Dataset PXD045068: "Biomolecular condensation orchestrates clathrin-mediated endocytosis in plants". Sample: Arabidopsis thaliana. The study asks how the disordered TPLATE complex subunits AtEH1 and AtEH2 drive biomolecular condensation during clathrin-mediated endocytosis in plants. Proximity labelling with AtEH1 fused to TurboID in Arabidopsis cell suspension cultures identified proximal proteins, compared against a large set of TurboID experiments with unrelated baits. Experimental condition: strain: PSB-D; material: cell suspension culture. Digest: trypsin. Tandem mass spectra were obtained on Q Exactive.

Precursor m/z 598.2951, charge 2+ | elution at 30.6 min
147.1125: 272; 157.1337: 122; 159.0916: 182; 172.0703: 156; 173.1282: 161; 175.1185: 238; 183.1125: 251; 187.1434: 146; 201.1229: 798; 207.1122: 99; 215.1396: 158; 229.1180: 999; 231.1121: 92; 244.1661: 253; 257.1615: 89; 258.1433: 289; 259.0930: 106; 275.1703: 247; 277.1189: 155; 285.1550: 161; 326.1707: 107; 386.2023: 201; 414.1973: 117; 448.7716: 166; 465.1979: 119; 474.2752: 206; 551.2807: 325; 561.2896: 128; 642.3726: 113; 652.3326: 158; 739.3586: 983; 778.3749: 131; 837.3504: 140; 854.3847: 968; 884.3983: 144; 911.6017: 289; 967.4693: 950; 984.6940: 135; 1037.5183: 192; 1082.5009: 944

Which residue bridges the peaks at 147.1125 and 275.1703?
The gap is 128.0578, which matches glutamine (Q), residue mass 128.0586.

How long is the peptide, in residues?
Peptide length = 10 residues.

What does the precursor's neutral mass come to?
1194.576 Da. Working: subtract the proton mass 1.00728 from the m/z, then multiply by 2.

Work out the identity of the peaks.
b2 229.1180, y6 739.3586, y7 854.3847, y8 967.4693, y9 1082.5009, a2 201.1229, y4 551.2807, y2-NH3 258.1433, y1 147.1125, y2 275.1703, y3-H2O 386.2023, y5 652.3326, internal-FE 277.1189, y7-NH3 837.3504, internal-STFE 465.1979, y2-H2O 257.1615

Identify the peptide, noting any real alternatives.
LDLDSTFEQK [0.99]

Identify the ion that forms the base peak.
m/z 229.1180, ion b2, the first 2 residues (LD), charge 1+.

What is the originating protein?
Hypersensitive-induced response protein 2 (HIR2, Q9CAR7), residues 112 to 121.

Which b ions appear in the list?
b2.